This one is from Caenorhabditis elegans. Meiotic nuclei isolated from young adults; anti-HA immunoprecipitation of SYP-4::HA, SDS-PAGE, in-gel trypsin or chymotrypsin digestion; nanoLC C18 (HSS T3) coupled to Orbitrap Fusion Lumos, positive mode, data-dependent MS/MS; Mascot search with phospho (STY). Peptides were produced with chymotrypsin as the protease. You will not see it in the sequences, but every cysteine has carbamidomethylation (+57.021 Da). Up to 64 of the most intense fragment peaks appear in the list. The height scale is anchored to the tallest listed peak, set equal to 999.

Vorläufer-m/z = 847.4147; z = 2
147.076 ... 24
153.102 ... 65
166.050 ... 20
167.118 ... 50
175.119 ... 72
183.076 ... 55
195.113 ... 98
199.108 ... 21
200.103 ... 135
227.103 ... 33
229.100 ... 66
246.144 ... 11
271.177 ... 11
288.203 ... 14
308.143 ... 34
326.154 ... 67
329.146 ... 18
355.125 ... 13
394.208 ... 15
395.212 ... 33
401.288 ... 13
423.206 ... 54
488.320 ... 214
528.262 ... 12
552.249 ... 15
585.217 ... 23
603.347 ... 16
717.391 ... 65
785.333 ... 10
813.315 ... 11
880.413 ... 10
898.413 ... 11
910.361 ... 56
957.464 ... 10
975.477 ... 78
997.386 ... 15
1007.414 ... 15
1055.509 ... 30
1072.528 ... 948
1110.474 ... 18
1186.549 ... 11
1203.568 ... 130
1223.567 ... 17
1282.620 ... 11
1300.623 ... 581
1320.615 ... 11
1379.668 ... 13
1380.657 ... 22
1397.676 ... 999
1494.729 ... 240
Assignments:
  175.119 y1
  288.203 y2
  401.288 y3
  488.320 y4
  603.347 y5
  717.391 y6
  975.477 y8
  1072.528 y9
  1203.568 y10
  1300.623 y11
  1397.676 y12
  1494.729 y13
  200.103 b2
  394.208 b4
  271.177 y2-NH3
  957.464 y8-H2O
  1055.509 y9-NH3
  1186.549 y10-NH3
  1282.620 y11-H2O
  1379.668 y12-H2O
  1380.657 y12-NH3
  183.076 b2-NH3
  167.118 internal PP-CO
  195.113 internal PP
  199.108 internal PE-CO
  227.103 internal PE
  229.100 internal PM
  326.154 internal PPM
  423.206 internal PPPM
  552.249 internal PPMPE
  585.217 internal PEEND
Candidate peptides: {"AQPPPMPEENDSLIR": 0.99}
Formula: C72H116N20O25S | Calculated mass: 1692.8141 Da | Bond coverage: 12 of 14 | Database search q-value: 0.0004 | From protein: Pleiotropic regulator 1 (plrg-1, G5EEL2) | Taxon: Caenorhabditis elegans | Peptide ends: one end was not made by the enzyme